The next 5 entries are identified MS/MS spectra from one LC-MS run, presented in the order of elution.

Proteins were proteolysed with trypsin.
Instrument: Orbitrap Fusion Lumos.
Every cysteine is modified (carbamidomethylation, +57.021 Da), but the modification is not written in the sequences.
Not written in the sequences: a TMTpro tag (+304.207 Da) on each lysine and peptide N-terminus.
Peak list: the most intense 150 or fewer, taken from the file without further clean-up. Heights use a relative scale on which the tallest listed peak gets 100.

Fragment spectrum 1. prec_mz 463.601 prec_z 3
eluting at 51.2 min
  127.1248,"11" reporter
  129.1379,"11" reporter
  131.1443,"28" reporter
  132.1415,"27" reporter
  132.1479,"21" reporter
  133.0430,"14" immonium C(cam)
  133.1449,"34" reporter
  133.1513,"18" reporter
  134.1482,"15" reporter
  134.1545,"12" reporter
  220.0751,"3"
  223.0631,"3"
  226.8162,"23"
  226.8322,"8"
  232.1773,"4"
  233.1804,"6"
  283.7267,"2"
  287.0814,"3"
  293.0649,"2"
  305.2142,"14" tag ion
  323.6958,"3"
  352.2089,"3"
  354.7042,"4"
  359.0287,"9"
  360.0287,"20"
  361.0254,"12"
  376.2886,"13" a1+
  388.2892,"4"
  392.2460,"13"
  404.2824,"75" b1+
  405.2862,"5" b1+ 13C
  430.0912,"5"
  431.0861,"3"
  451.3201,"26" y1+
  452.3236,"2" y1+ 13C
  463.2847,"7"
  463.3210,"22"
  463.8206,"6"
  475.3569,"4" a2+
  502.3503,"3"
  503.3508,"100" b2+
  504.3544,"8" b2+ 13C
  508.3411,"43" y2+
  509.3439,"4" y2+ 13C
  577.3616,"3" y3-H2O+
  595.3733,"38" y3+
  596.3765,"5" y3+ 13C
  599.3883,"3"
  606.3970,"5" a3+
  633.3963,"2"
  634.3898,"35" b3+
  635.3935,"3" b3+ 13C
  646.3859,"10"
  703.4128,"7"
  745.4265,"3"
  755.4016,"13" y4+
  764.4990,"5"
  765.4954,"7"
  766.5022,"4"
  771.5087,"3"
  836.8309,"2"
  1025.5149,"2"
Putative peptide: VVMCSGK (prob. 0.99)
Calculated monoisotopic mass: 1387.7813 Da
Bond coverage: 6 of 6

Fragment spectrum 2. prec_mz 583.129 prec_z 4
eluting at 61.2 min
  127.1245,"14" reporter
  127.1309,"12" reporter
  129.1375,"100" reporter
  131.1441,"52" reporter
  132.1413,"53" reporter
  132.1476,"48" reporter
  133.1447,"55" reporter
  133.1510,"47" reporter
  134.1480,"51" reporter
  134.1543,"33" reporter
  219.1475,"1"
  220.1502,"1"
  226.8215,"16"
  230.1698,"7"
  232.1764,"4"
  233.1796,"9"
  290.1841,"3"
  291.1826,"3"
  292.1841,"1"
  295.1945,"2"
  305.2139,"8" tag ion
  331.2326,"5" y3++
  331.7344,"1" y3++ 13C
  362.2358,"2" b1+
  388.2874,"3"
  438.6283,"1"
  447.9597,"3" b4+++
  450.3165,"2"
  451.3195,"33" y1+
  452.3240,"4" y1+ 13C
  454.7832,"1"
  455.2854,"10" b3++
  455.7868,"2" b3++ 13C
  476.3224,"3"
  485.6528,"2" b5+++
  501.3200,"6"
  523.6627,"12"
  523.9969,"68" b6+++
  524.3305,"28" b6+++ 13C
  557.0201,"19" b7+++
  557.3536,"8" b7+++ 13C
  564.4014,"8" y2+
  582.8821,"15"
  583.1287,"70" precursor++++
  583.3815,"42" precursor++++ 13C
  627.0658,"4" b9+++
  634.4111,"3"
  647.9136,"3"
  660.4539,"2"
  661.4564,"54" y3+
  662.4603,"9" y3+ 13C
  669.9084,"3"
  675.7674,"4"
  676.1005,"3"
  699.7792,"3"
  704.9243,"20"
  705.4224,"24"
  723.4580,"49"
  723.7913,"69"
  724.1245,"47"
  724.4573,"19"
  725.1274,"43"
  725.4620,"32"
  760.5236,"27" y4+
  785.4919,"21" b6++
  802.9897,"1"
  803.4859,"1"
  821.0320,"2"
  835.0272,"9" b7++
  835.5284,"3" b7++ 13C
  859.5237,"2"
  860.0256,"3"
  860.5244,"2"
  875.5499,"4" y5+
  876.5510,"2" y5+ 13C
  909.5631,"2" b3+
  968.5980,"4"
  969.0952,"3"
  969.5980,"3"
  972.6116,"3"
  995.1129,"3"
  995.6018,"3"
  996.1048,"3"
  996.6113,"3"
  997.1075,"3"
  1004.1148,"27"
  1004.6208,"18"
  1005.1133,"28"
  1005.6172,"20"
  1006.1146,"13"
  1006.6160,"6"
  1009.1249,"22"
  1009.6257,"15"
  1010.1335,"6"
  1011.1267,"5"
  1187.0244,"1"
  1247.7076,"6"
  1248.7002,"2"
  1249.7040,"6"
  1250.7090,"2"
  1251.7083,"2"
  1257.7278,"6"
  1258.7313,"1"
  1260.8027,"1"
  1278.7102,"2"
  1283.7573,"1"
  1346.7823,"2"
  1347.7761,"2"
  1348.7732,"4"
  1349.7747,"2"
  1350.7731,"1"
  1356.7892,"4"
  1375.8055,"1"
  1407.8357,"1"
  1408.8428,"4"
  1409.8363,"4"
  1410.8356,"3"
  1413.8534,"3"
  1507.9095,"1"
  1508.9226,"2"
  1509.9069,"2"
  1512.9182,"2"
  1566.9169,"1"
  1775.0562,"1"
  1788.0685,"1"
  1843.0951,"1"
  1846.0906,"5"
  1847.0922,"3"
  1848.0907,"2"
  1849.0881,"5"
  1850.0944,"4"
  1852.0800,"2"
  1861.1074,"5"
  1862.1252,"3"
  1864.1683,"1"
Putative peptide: GKDKLDVPIK (prob. 0.99)
Calculated monoisotopic mass: 2328.4887 Da
Bond coverage: 8 of 9

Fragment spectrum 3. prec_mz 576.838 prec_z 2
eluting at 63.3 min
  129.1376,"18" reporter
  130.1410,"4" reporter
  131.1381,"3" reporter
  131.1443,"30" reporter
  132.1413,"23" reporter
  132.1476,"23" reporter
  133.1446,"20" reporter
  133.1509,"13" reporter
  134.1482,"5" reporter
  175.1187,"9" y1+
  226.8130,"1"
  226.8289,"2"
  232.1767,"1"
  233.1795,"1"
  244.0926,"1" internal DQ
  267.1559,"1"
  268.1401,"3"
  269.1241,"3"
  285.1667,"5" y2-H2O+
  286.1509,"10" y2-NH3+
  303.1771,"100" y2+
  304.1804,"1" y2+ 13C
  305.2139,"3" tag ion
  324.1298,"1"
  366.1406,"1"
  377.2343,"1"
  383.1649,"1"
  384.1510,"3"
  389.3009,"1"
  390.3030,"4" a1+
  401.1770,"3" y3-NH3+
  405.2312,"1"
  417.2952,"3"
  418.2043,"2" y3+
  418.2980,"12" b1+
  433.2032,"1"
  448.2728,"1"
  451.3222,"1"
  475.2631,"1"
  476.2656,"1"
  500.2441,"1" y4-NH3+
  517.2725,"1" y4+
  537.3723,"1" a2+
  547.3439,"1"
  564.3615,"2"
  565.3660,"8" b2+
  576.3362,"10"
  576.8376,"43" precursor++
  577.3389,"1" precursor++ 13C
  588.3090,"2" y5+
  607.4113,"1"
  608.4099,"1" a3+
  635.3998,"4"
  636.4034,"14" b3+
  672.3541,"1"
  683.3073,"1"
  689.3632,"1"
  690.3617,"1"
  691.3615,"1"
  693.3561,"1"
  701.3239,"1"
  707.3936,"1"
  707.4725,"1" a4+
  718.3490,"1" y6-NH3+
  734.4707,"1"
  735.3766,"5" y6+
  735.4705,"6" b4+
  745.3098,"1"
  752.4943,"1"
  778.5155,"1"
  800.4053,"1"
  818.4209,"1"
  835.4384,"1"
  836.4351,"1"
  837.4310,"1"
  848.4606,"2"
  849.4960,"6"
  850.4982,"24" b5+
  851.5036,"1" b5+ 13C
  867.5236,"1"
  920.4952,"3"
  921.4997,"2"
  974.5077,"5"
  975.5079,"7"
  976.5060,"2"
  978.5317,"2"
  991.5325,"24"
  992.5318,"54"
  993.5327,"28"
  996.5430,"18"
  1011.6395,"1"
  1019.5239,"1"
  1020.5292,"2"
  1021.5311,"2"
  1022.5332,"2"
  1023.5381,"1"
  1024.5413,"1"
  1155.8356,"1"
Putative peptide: LFAVDQR (prob. 0.99)
Calculated monoisotopic mass: 1151.6623 Da
Bond coverage: 6 of 6

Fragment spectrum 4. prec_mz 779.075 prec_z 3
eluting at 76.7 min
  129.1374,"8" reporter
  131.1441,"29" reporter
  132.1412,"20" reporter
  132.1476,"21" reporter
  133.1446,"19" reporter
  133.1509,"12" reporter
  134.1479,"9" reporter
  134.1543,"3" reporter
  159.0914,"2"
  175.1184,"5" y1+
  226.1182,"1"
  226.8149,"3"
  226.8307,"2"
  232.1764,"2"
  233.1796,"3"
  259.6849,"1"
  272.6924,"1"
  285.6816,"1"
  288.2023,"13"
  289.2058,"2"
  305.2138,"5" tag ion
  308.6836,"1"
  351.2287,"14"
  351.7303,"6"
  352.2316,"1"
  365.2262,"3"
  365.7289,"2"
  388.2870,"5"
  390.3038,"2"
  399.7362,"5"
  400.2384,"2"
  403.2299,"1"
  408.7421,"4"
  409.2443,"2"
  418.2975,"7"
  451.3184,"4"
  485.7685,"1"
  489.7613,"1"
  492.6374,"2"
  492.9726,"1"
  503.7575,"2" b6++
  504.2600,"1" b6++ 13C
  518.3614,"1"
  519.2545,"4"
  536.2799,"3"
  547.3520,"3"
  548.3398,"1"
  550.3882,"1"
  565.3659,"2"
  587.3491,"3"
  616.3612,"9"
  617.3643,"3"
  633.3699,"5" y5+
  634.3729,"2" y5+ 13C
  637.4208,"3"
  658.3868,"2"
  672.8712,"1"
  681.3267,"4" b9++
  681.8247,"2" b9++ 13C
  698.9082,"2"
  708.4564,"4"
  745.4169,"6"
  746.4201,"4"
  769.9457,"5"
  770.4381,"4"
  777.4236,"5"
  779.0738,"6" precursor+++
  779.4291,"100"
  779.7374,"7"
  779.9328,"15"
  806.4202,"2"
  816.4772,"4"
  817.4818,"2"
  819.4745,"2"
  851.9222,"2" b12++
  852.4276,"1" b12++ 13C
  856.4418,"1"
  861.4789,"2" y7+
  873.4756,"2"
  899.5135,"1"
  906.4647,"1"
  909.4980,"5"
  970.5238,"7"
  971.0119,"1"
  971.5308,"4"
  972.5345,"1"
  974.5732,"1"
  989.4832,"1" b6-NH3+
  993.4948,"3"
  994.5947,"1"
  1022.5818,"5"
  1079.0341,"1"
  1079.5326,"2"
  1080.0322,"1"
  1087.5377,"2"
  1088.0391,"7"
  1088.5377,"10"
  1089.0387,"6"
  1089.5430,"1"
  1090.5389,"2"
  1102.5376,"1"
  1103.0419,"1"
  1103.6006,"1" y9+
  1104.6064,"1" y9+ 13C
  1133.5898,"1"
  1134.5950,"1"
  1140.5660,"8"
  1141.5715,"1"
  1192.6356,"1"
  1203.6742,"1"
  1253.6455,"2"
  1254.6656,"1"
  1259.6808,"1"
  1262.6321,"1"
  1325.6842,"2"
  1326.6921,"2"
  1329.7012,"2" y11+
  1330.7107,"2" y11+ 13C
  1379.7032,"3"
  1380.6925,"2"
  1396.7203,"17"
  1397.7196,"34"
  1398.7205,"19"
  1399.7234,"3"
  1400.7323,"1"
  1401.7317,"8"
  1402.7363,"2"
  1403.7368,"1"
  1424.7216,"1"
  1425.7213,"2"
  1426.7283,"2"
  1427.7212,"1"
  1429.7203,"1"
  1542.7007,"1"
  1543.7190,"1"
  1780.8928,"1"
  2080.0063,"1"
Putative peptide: ERESAEPEELVEPFLTR (prob. 0.90)
Calculated monoisotopic mass: 2334.2028 Da
Bond coverage: 6 of 16

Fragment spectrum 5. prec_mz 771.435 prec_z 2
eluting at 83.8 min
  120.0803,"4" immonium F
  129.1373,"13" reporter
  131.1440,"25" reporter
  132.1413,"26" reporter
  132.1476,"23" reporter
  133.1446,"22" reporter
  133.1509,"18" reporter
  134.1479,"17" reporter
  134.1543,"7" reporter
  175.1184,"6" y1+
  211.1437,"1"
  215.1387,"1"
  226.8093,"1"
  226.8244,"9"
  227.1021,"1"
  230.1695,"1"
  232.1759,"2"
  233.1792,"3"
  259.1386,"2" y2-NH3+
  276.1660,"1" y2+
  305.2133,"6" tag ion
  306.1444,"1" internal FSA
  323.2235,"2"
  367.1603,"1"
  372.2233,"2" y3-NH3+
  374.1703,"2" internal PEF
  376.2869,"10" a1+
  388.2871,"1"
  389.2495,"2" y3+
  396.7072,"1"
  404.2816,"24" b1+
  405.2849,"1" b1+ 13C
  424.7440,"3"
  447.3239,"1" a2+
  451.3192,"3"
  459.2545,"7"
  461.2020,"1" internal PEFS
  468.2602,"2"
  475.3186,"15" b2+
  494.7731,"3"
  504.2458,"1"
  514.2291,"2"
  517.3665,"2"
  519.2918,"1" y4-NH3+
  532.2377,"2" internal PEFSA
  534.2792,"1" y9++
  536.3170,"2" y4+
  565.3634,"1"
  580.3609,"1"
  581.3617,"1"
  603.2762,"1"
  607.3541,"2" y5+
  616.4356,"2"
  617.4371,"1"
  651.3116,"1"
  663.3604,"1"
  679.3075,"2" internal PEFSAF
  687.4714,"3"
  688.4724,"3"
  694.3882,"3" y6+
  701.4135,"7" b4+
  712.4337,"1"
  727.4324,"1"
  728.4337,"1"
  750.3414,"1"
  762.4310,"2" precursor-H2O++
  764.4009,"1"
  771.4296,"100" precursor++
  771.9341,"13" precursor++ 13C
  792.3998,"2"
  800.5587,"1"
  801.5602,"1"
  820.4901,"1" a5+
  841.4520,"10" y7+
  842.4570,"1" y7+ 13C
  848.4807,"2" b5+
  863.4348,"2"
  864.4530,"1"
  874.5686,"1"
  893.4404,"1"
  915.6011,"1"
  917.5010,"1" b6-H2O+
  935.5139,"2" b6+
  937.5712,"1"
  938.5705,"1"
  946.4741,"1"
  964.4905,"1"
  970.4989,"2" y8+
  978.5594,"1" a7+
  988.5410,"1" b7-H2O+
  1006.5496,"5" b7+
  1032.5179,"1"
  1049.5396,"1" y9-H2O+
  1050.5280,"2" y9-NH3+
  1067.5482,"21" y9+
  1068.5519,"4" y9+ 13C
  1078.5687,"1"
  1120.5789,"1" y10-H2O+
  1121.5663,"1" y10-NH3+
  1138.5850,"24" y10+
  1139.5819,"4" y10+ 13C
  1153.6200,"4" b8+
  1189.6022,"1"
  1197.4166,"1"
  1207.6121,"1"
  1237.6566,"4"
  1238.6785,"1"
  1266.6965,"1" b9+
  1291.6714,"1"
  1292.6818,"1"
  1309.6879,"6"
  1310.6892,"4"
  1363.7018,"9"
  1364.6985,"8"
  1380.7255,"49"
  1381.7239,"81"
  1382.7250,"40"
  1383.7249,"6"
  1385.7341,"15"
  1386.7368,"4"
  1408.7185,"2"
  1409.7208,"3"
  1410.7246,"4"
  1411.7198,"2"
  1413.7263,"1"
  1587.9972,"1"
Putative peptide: VAPEFSAFLTR (prob. 0.99)
Calculated monoisotopic mass: 1540.8574 Da
Bond coverage: 10 of 10